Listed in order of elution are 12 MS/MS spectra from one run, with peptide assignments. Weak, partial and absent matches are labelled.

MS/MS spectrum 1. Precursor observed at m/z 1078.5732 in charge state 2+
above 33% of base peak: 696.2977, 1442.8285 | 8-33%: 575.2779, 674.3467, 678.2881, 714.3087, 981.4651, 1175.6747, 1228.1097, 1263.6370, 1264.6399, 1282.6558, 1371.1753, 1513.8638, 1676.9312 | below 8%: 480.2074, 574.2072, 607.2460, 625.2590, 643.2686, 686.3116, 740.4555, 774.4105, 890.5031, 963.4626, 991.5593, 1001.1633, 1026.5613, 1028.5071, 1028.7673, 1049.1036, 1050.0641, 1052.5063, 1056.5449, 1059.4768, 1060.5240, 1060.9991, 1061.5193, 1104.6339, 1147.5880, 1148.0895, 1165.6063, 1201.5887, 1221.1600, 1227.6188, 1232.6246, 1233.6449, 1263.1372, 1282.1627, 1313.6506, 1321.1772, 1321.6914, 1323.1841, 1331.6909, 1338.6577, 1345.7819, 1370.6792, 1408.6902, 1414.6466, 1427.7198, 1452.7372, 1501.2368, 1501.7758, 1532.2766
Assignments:
b5: 480.2074
b6-H2O: 625.2590
b6: 643.2686
a7: 686.3116
b7-H2O: 696.2977
b7: 714.3087
y8: 890.5031
b10-H2O: 963.4626
b10: 981.4651
y9: 991.5593
b11: 1052.5063
y10: 1104.6339
b12-H2O: 1147.5880
b12: 1165.6063
y11: 1175.6747
y13: 1345.7819
y14: 1442.8285
y15: 1513.8638
y16: 1676.9312
Proposed sequence: TGSAYYAPGIAITAMVESIIK [probable, 90%]
Error: +3.9 ppm

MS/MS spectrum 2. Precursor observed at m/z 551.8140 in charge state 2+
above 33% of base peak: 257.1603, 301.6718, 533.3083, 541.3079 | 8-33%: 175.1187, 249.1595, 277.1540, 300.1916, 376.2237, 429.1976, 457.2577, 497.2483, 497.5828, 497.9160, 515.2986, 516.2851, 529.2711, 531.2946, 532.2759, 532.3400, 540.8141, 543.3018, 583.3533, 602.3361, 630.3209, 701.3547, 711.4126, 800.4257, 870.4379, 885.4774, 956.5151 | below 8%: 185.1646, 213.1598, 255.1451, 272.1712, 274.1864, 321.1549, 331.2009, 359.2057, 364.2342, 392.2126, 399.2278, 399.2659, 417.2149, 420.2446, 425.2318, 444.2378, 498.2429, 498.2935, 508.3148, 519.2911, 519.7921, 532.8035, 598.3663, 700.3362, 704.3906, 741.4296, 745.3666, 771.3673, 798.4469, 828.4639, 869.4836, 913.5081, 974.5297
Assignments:
y4: 392.2126
y8^2: 417.2149
precursor-NH3^2: 543.3018
b5: 583.3533
y7: 704.3906
b6: 711.4126
b7: 798.4469
b8: 885.4774
b9: 956.5151
Proposed sequence: RIEAIQSSAK [probable, 90%]
Error: -0.7 ppm

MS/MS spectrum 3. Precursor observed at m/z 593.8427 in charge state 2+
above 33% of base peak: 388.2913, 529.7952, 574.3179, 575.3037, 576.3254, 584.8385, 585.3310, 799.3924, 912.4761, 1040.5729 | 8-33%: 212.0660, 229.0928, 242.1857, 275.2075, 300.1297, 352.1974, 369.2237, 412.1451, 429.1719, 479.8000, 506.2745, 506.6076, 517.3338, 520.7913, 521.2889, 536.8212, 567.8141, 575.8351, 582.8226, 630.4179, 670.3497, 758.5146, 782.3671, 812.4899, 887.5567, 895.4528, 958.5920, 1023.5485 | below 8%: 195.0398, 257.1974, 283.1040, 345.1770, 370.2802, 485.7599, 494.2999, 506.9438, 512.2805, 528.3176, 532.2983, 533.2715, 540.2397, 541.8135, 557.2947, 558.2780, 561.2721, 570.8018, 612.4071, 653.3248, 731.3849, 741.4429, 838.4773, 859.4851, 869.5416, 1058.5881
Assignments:
b2-NH3: 212.0660
b2: 229.0928
int(KI): 242.1857
y2-H2O: 257.1974
y2: 275.2075
b3-NH3: 283.1040
b3: 300.1297
y3-H2O: 370.2802
y3: 388.2913
b4-NH3: 412.1451
b4: 429.1719
y8^2: 479.8000
b9-NH3^2: 512.2805
y4: 517.3338
b9^2: 520.7913
b9^2+i: 521.2889
y9^2: 536.8212
b5-NH3: 540.2397
precursor-H2O^2: 584.8385
precursor-NH3^2: 585.3310
y5-H2O: 612.4071
y5: 630.4179
b6-NH3: 653.3248
b6: 670.3497
y6: 758.5146
b7-NH3: 782.3671
b7: 799.3924
y7-H2O: 869.5416
y7: 887.5567
b8-NH3: 895.4528
b8: 912.4761
y8: 958.5920
b9-NH3: 1023.5485
b9: 1040.5729
Proposed sequence: NNAEKIELKK [secure, 99%]
Error: -0.7 ppm

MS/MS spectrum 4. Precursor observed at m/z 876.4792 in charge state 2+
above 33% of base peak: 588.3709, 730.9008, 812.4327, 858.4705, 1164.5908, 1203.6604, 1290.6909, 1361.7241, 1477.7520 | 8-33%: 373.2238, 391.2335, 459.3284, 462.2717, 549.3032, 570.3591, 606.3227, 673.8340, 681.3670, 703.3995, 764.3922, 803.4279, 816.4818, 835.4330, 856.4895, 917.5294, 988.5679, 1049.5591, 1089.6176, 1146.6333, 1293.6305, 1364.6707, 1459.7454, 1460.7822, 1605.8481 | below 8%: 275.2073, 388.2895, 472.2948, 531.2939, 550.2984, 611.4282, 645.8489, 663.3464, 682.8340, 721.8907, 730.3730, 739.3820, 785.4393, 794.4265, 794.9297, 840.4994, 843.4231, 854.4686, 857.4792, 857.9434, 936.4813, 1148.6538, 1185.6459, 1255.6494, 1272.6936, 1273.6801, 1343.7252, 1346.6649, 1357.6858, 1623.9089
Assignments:
y2: 275.2073
b3-H2O: 373.2238
y3: 388.2895
b3: 391.2335
y4: 459.3284
b4: 462.2717
b5-H2O: 531.2939
b5: 549.3032
y5-H2O: 570.3591
y5: 588.3709
b6: 606.3227
y13^2: 645.8489
b7: 663.3464
b14-H2O^2: 673.8340
y14^2: 681.3670
b14^2: 682.8340
y6: 703.3995
y15-H2O^2: 721.8907
b15-H2O^2: 730.3730
y15^2: 730.9008
b15^2: 739.3820
b8: 764.3922
b16-H2O^2: 794.4265
b16-H2O^2+i: 794.9297
b16^2: 803.4279
y16^2: 812.4327
y7: 816.4818
b9: 835.4330
y8: 917.5294
b10: 936.4813
y9: 988.5679
b11: 1049.5591
y10: 1089.6176
y11: 1146.6333
b12: 1164.5908
y12-H2O: 1185.6459
y12: 1203.6604
y13: 1290.6909
b13: 1293.6305
y14-H2O: 1343.7252
b14-H2O: 1346.6649
y14: 1361.7241
b14: 1364.6707
b15-H2O: 1459.7454
y15: 1460.7822
b15: 1477.7520
b16: 1605.8481
Proposed sequence: KYVASGGTATLDEAIKK [secure, 99%]
Error: -1.5 ppm

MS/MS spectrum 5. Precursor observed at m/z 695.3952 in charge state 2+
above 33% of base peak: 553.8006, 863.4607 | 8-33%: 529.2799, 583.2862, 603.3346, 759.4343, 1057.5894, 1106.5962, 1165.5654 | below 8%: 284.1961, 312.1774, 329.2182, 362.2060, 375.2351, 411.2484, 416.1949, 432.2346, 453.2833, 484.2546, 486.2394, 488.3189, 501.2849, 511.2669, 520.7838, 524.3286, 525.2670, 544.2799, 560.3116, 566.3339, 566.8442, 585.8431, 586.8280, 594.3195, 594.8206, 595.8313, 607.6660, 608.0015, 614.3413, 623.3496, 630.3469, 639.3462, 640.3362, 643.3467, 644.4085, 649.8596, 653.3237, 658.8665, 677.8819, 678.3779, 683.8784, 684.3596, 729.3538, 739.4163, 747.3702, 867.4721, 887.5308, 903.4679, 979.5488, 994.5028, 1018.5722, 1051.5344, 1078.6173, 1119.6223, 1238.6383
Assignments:
b3: 284.1961
y2: 312.1774
y3: 411.2484
y4: 524.3286
y10^2: 553.8006
y11-NH3^2: 594.8206
y11^2: 603.3346
b10: 979.5488
b11: 1078.6173
y10: 1106.5962
Proposed sequence: AIVPGEEGLLVHR [probable, 90%]
Error: -1.3 ppm

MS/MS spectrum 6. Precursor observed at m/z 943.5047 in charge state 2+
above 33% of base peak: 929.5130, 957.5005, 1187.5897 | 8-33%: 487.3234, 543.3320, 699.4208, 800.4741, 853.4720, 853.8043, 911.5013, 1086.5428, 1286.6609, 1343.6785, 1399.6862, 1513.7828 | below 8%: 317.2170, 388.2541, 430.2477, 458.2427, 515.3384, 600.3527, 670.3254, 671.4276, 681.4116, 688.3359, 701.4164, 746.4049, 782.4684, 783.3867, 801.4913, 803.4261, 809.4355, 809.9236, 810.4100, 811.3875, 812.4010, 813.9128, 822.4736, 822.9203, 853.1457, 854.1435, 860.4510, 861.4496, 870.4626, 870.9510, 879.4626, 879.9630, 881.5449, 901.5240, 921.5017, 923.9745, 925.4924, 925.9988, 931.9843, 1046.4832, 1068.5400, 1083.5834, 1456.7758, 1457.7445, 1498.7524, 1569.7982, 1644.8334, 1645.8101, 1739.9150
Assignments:
y3: 317.2170
y4: 388.2541
b4: 430.2477
y5: 487.3234
a5: 515.3384
b5: 543.3320
b6: 600.3527
a7: 671.4276
b7-H2O: 681.4116
b7: 699.4208
y8: 746.4049
b8-H2O: 782.4684
b8: 800.4741
y9: 803.4261
b18^2: 813.9128
y18^2: 822.9203
y10: 860.4510
b19-H2O^2: 861.4496
b19^2: 870.4626
y19-NH3^2: 870.9510
y19^2: 879.4626
y19^2+i: 879.9630
a9: 901.5240
b9-H2O: 911.5013
b9: 929.5130
y11: 957.5005
y12-H2O: 1068.5400
b11: 1083.5834
y12: 1086.5428
y13: 1187.5897
y14: 1286.6609
y15: 1343.6785
b15: 1399.6862
y16: 1456.7758
b16: 1498.7524
y17: 1513.7828
b17: 1569.7982
y18: 1644.8334
b19: 1739.9150
Proposed sequence: KIMGLGVTEPGGGSDVAGLK [secure, 99%]
Error: -1.6 ppm

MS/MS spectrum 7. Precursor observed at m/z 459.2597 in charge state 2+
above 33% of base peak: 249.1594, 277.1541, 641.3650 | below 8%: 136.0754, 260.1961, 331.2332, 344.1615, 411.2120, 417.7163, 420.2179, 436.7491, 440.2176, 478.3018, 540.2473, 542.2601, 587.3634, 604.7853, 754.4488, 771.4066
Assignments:
immonium Y: 136.0754
a2: 249.1594
y2: 260.1961
b2: 277.1541
y3: 331.2332
b3: 440.2176
y4: 478.3018
y5: 641.3650
y6: 754.4488
b6: 771.4066
Proposed sequence: YLYFALK [secure, 99%]
Error: -1.1 ppm

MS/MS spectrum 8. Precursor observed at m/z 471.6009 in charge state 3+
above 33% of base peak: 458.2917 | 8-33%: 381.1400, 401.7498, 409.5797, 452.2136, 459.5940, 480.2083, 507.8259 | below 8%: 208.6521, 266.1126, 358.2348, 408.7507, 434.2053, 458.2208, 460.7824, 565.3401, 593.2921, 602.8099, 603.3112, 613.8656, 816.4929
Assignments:
y3^2: 208.6521
b3-H2O: 266.1126
y5^2: 358.2348
b4-H2O: 381.1400
y6^2: 401.7498
y10^3: 409.5797
y7^2: 458.2917
b5-H2O: 480.2083
y8^2: 507.8259
y9^2: 565.3401
b6-H2O: 593.2921
y10^2: 613.8656
Proposed sequence: EGPDVISWLIRK [secure, 99%]
Error: -1.0 ppm

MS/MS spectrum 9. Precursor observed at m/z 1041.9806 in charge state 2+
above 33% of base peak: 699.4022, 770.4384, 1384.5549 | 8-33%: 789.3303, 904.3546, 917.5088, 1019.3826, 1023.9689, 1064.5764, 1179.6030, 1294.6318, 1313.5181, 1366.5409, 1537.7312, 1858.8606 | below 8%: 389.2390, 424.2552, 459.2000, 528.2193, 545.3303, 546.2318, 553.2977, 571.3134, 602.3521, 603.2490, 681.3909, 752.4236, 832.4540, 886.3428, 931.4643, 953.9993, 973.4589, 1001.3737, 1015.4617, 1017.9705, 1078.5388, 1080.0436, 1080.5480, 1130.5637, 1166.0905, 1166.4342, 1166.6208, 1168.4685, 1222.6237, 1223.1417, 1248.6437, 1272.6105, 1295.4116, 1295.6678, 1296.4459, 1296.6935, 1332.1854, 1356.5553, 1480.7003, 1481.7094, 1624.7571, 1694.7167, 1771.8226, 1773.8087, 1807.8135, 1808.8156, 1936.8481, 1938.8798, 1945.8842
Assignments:
y3: 389.2390
int(PGGVL): 424.2552
b4: 459.2000
b5-H2O: 528.2193
y5: 545.3303
b5: 546.2318
int(PGGVLE): 553.2977
y6: 602.3521
b6: 603.2490
y7-H2O: 681.3909
y7: 699.4022
y8-H2O: 752.4236
y8: 770.4384
b7: 789.3303
b8-H2O: 886.3428
b8: 904.3546
y9: 917.5088
y18^2: 973.4589
b9-H2O: 1001.3737
b9: 1019.3826
y10: 1064.5764
y11: 1179.6030
y12: 1294.6318
b11: 1313.5181
a12: 1356.5553
b12-H2O: 1366.5409
b12: 1384.5549
y13: 1480.7003
y13+i: 1481.7094
y14: 1537.7312
y15: 1624.7571
b16: 1694.7167
y16: 1771.8226
b17: 1807.8135
b17+i: 1808.8156
y17: 1858.8606
b18: 1936.8481
y18: 1945.8842
Proposed sequence: HSSFSGWDDFFAPGGVLEK [secure, 99%]
Error: -0.8 ppm

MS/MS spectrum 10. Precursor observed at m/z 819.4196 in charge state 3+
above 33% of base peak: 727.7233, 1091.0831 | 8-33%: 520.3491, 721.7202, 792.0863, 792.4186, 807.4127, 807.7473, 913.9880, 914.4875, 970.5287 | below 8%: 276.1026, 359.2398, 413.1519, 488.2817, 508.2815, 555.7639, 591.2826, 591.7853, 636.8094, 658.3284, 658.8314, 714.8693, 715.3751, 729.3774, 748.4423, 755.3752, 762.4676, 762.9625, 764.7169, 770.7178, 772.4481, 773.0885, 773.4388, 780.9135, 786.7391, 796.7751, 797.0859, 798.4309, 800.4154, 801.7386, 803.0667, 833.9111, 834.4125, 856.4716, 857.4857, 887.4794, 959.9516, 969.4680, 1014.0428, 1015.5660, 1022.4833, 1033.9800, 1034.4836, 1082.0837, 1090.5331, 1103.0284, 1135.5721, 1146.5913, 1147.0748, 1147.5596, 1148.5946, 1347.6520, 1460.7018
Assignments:
b2: 276.1026
b4-NH3: 413.1519
y8^2: 508.2815
y4: 520.3491
y20^3: 727.7233
y6: 772.4481
b16-H2O^2: 833.9111
b16-NH3^2: 834.4125
y15^2: 856.4716
y7: 887.4794
y16^2: 913.9880
y16^2+i: 914.4875
b18-H2O^2: 959.9516
y17^2: 970.5287
y18^2: 1014.0428
y8: 1015.5660
b19-NH3^2: 1033.9800
b19-NH3^2+i: 1034.4836
y20-H2O^2: 1082.0837
b20-NH3^2: 1090.5331
y20^2: 1091.0831
b12-CH4SO: 1135.5721
b21-H2O^2: 1146.5913
b21-NH3^2: 1147.0748
Proposed sequence: QM[+15.9949]PGSLDQALAALEKDHDFLLK [probable, 90%]
Error: -1.9 ppm

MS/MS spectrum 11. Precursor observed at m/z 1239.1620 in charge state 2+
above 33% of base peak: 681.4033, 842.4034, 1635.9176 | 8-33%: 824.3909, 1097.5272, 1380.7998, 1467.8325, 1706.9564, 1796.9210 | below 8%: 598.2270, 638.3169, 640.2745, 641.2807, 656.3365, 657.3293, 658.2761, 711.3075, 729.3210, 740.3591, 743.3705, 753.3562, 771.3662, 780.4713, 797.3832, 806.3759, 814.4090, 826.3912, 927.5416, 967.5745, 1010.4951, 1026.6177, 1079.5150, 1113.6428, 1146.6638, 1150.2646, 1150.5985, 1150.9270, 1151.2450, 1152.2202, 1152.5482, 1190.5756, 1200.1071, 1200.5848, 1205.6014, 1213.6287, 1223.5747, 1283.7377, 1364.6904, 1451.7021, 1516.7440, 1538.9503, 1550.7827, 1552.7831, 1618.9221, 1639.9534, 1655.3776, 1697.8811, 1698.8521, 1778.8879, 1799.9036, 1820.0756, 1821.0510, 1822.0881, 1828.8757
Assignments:
b6-H2O: 640.2745
b6: 658.2761
y7: 681.4033
a7: 743.3705
b7-H2O: 753.3562
b7: 771.3662
y8: 780.4713
a8: 814.4090
b8-H2O: 824.3909
b8: 842.4034
y9: 927.5416
b10: 1010.4951
y10: 1026.6177
b11-H2O: 1079.5150
b11: 1097.5272
y11: 1113.6428
y13: 1283.7377
b14: 1364.6904
y14: 1380.7998
y15: 1467.8325
b16: 1550.7827
y17: 1635.9176
y18: 1706.9564
b18: 1796.9210
Proposed sequence: GEGWDLLAPASPGLSVFVPAGLPAR [probable, 90%]
Error: -0.8 ppm

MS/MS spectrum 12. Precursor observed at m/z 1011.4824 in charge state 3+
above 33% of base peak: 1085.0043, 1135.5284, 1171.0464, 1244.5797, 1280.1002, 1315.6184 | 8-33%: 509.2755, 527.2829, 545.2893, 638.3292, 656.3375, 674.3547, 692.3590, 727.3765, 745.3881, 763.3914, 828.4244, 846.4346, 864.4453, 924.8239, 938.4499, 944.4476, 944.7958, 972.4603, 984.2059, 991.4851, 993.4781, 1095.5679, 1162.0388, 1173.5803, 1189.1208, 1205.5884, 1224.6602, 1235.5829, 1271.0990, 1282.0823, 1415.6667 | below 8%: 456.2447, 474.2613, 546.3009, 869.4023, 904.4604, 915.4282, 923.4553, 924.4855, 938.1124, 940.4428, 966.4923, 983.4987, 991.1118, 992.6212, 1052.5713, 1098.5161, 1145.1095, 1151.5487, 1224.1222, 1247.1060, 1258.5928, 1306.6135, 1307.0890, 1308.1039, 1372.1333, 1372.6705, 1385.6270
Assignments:
b5-H2O: 456.2447
b5: 474.2613
b6-H2O: 527.2829
b6: 545.2893
b7-H2O: 674.3547
b7: 692.3590
b8-H2O: 745.3881
b8: 763.3914
b9-H2O: 846.4346
b9: 864.4453
y14^2: 915.4282
y8: 993.4781
y17^2: 1085.0043
y18^2: 1135.5284
y19-H2O^2: 1162.0388
y19^2: 1171.0464
y20-H2O^2: 1235.5829
y20^2: 1244.5797
y21-H2O^2: 1271.0990
y21^2: 1280.1002
y22-H2O^2: 1306.6135
y22-NH3^2: 1307.0890
y22^2: 1315.6184
y23^2: 1372.1333
y24^2: 1415.6667
Proposed sequence: TTSLAAFATPELQEM[+15.9949]FREWMESLEAK [favoured, 75%] or TTSLAAFATPELQEMFREWM[+15.9949]ESLEAK [outside chance, 15%]
Positional isomers that this scan does not fully resolve.

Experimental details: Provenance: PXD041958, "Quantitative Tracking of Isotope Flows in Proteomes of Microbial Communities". The peptides come from proteins digested with trypsin. Acquired on LTQ Orbitrap Velos with CID.